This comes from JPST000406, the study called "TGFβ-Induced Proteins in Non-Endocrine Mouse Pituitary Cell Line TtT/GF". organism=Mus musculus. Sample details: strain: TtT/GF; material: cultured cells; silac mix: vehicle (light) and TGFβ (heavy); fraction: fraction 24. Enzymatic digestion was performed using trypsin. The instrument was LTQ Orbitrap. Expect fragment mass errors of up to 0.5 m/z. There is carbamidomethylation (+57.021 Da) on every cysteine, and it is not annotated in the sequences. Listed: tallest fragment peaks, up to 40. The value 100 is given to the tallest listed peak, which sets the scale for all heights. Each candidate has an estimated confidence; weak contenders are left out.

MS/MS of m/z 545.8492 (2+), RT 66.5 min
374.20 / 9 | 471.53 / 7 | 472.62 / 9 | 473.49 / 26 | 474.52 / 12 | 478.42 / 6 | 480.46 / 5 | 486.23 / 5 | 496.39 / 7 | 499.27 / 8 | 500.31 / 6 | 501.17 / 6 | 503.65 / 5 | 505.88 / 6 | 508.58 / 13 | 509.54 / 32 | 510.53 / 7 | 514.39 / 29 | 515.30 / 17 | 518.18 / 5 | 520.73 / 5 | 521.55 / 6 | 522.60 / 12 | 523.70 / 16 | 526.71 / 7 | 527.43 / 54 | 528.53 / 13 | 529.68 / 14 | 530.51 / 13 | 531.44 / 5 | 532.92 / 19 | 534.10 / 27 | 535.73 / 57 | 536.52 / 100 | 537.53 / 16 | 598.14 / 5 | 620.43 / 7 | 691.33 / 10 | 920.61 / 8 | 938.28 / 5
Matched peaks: y4 at 478.42, y6 +AA at 620.43, y7 +A at 691.33, y10 +ASA at 920.61, precursor-H2O^2 at 536.52
Leading candidate: AVASAAAALVLK(+6) (uncertain)
Precursor neutral mass: 1089.684 Da